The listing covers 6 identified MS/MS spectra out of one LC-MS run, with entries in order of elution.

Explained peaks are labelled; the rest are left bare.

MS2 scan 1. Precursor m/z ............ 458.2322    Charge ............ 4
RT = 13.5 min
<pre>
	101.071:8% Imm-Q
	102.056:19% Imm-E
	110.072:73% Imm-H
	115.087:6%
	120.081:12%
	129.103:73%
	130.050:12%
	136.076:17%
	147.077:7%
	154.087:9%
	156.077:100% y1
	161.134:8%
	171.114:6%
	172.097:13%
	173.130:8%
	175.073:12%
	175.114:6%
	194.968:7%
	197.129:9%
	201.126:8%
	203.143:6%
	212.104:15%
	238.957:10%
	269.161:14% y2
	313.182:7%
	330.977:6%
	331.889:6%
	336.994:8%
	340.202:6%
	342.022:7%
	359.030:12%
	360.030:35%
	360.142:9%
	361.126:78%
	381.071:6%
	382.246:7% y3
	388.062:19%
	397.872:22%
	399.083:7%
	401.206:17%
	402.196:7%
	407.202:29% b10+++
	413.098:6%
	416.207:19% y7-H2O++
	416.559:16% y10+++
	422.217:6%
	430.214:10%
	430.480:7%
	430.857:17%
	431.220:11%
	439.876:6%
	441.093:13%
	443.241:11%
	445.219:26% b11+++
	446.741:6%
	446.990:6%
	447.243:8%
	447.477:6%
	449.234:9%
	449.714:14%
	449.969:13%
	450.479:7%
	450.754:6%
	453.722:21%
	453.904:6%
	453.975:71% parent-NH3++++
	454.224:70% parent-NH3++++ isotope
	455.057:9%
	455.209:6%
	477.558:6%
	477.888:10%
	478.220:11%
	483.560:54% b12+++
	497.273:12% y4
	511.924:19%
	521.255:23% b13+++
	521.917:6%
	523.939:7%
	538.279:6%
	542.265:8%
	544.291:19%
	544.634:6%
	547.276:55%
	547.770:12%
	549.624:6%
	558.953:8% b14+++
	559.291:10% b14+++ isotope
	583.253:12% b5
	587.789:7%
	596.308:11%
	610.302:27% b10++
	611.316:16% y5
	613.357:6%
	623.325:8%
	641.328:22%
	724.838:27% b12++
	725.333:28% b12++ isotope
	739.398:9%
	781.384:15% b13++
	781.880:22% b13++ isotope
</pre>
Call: [-17.0265]-QARDENKRTHNDIIH (90%)
Molecular formula: C75H120N28O26

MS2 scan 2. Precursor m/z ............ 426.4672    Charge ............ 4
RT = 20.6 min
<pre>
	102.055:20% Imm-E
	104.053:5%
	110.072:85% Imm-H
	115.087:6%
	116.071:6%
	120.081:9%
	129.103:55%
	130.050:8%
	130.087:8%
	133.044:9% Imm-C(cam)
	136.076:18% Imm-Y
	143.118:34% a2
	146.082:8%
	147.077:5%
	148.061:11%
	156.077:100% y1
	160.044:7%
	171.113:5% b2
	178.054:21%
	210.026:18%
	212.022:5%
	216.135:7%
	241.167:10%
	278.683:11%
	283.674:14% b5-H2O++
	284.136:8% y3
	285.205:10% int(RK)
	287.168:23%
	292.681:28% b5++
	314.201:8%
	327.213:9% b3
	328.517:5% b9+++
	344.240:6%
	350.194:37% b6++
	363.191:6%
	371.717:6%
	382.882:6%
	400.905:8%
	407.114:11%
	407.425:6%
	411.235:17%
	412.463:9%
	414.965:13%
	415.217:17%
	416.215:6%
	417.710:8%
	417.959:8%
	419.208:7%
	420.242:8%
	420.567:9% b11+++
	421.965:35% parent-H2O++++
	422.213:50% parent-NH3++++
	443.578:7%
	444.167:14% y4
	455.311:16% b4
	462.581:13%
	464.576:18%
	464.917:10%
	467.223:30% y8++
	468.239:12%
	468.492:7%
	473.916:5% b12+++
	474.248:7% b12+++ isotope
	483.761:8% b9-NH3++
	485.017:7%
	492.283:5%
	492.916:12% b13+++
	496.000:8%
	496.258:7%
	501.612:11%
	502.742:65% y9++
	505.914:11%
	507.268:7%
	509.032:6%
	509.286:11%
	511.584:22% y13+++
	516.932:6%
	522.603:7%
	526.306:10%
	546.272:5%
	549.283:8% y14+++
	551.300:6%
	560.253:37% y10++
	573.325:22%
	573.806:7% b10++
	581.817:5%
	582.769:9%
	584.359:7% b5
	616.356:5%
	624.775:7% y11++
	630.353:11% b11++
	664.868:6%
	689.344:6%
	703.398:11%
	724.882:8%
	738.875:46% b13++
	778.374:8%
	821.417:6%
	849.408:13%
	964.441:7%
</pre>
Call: GLRKEDAGRYLC[+57.0215]GAH (99%)
Molecular formula: C71H115N25O22S

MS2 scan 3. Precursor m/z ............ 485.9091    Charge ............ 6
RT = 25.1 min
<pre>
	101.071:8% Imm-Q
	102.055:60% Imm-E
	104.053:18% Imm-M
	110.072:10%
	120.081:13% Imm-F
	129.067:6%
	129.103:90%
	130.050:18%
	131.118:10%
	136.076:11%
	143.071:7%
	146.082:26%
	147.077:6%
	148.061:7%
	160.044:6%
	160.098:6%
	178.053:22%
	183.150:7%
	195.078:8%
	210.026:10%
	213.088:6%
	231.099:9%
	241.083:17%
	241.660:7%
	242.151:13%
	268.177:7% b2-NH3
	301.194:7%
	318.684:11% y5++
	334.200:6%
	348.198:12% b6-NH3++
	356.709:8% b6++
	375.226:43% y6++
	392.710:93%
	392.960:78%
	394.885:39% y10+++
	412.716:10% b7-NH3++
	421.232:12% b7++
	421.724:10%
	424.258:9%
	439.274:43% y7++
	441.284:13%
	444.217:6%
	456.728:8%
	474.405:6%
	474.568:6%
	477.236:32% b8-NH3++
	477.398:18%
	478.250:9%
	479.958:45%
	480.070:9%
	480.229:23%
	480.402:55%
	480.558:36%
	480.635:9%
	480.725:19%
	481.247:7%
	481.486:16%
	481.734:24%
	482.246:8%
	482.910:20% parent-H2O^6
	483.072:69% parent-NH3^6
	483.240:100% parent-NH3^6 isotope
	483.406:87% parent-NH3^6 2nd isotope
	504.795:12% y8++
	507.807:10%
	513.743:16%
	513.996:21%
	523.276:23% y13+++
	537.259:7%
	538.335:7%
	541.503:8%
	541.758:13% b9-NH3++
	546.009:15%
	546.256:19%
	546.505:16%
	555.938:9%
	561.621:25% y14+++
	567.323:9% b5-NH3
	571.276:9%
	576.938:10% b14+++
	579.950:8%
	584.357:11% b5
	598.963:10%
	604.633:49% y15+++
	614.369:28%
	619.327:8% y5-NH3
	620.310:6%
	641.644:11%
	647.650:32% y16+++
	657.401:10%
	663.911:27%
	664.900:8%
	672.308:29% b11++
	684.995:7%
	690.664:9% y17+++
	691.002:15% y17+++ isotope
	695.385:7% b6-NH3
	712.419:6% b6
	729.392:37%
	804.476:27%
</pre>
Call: KRLEGQEEEEDNRDSSMKLSFRAR (99%)
Molecular formula: C118H196N40O44S

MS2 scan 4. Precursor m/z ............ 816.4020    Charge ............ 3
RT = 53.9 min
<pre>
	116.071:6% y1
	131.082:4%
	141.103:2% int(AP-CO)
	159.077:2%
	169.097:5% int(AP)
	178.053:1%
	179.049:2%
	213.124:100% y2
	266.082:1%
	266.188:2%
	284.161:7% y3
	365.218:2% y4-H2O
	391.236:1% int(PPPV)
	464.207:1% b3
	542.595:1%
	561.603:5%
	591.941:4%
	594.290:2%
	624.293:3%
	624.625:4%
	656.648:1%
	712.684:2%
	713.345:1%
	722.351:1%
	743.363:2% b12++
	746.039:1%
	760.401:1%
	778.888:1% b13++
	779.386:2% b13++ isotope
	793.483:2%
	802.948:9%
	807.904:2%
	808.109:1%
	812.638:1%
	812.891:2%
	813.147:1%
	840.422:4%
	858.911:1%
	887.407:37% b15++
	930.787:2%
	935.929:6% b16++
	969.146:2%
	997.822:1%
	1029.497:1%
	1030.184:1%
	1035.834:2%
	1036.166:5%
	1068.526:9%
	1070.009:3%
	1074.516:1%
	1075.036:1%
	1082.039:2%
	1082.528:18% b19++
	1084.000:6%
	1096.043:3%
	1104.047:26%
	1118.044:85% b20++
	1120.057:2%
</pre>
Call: FRC[+57.0215]PPC[+57.0215]TPERLAAC[+57.0215]GPPPVAPP (90%)
Molecular formula: C107H167N31O29S3

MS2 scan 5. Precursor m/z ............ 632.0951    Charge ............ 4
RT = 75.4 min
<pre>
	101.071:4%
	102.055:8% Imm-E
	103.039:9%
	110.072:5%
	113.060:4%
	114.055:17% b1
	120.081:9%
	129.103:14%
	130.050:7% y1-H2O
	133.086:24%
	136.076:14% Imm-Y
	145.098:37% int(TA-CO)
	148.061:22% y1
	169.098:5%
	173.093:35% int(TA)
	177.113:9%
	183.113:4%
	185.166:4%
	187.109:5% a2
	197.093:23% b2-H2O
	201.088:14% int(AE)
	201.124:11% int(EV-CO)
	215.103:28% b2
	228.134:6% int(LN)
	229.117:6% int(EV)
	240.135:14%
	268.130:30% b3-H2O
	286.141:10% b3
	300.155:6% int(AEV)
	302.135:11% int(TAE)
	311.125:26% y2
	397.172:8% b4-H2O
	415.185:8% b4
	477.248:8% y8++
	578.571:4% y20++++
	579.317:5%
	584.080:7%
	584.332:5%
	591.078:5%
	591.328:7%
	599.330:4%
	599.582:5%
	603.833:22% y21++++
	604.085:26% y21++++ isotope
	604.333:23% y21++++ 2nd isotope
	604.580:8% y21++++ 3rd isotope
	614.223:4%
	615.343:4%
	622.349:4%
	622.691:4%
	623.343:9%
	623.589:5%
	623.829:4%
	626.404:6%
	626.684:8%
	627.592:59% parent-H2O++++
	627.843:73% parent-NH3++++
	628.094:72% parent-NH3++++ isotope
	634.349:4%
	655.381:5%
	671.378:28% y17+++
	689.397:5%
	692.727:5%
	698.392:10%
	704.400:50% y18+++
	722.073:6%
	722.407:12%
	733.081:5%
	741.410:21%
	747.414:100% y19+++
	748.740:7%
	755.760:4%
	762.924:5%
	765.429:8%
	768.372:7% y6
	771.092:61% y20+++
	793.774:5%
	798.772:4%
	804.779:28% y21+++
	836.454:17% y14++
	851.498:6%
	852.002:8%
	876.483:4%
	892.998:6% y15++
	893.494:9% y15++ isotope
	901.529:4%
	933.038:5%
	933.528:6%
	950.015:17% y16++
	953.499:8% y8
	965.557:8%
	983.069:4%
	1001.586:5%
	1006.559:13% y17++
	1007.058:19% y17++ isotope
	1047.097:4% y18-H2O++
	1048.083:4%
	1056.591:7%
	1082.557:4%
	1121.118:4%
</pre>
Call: [+42.0106]-ATAEVLNIGKKLYEGKTKEVYE (99%)
Molecular formula: C114H185N27O37

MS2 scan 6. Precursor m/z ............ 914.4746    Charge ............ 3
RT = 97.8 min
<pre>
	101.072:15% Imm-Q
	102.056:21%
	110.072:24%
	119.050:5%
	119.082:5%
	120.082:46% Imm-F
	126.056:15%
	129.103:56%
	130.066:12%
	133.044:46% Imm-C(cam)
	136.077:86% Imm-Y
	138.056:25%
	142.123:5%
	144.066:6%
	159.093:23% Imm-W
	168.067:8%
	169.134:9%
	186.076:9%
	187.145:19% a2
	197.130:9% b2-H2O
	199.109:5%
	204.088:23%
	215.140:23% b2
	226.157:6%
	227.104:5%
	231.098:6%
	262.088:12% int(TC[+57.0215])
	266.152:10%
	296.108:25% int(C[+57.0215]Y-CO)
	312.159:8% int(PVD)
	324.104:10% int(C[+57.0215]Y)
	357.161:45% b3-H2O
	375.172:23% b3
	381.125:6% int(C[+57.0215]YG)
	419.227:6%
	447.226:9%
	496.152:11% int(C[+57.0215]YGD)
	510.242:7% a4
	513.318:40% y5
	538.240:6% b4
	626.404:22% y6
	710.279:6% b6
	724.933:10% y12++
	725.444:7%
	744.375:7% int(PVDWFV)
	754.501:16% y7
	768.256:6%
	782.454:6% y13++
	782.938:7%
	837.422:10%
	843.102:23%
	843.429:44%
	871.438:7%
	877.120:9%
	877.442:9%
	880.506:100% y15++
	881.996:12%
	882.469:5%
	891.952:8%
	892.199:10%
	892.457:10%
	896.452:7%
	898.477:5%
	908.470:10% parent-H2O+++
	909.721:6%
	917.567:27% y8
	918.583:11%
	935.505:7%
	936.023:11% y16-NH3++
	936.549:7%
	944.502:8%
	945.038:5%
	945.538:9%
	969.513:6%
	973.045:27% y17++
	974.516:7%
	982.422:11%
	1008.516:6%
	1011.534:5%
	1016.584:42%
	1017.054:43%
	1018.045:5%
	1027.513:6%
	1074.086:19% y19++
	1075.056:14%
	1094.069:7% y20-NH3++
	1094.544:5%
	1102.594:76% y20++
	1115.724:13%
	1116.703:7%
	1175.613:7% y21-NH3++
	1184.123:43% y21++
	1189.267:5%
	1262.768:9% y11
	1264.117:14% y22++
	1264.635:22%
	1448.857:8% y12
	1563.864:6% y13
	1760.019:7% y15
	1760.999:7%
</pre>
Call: LTC[+57.0215]YGDSGQPVDWFVVYKLPALRG (90%)
Molecular formula: C127H189N31O35S

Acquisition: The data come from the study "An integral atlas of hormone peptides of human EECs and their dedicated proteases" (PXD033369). Biological source: Homo sapiens. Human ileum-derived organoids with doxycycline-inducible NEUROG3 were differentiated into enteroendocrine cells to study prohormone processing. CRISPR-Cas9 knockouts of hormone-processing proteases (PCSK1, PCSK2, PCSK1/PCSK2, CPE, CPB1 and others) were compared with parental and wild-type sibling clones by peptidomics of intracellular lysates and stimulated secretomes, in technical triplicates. Recorded for this sample: genotype: wild type. Undigested sample; no protease applied. Mass spectrometer used: Orbitrap Exploris 480.